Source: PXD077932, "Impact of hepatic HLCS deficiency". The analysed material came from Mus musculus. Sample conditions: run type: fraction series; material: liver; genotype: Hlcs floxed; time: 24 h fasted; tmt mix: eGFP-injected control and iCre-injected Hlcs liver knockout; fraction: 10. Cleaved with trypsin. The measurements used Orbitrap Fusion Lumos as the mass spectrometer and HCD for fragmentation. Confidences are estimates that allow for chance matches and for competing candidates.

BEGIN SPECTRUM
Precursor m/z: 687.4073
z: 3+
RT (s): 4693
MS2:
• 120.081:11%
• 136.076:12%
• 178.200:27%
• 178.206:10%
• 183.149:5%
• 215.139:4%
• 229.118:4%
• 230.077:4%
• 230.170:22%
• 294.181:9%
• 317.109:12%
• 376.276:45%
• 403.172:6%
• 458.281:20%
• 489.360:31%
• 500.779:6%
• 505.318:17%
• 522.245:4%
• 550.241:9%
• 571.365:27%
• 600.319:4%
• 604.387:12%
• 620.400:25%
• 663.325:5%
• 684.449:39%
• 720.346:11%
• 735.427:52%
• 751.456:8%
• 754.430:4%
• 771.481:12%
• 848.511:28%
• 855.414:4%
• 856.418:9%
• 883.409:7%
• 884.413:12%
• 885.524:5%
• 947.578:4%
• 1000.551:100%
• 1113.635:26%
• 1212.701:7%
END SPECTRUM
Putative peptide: [TMT6plex]-LDILSNDLVIN[Deamidated]MLK[TMT6plex]
Probability correct: 99%
Molecular formula: C87[13C]8H164N18[15N]2O27S; Calculated mass: 2059.2005 Da; Precursor error: -0.2 ppm; Explained intensity: 70%; Cleavages seen: 12 of 13; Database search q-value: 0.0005; Order not shown by the fragments: L1-D2
Peak annotations: DI internal = 229.12 | ND internal = 230.08 | intact tag = 230.17 | SND internal = 317.11 | y(1) = 376.28 | b(2) = 458.28 | y(2) = 489.36 | b(3) = 571.37 | y(3) = 620.40 | b(4) = 684.45 | y(4) = 735.43 | b(5) = 771.48 | y(5) = 848.51 | b(6) = 885.52 | y(6) = 947.58 | b(7) = 1000.55 | b(8) = 1113.64 | b(9) = 1212.70